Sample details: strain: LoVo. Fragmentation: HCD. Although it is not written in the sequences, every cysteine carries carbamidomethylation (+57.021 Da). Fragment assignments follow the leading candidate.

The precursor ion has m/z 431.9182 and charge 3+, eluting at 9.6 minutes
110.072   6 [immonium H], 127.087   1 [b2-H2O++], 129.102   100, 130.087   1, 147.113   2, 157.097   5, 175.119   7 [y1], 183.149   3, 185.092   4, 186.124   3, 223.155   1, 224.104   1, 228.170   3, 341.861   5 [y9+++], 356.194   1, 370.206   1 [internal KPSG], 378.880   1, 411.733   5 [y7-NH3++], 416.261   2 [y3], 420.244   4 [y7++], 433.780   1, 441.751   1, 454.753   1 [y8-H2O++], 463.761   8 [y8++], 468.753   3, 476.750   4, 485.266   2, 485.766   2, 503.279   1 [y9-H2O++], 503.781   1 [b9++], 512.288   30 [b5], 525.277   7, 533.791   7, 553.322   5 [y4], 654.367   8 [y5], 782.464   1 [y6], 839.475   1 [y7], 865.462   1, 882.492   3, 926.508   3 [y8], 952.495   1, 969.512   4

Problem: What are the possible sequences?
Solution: [Carbamyl]-VKPSGKTHQIR [firm, 98%]